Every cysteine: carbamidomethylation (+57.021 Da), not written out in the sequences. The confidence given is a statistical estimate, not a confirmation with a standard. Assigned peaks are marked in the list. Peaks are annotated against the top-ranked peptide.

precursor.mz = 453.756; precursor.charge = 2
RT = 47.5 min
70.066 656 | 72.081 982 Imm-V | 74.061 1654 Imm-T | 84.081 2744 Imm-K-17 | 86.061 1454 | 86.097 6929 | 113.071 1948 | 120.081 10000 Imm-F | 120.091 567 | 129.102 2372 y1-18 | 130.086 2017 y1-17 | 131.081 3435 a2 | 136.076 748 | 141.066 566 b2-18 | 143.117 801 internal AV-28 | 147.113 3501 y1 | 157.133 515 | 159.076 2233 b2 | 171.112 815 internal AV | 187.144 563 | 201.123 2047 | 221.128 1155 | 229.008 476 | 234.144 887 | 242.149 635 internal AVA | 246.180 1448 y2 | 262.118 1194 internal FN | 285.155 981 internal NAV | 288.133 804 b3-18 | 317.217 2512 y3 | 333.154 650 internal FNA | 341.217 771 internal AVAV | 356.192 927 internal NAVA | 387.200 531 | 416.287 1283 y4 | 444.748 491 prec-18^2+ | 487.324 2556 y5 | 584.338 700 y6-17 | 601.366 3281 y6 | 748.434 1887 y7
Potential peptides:
1) GTFNAVAVK, 99%
Mods: none
Calculated monoisotopic mass: 905.4971 Da
Bonds covered: 7 of 8
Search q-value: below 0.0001
Protein's organism: Bacillus atrophaeus
Precursor neutral mass: 905.497 Da
Order not fixed by the main ion series: G1-T2

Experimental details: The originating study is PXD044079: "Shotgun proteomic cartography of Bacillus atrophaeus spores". The sample was prepared from Bacillus atrophaeus ATCC 9372. Sample details: strain: ATCC 9372; material: spores; extract: SDS-PAGE single band, trypsin digest. Protease used: trypsin. Spectra were acquired on Q Exactive HF.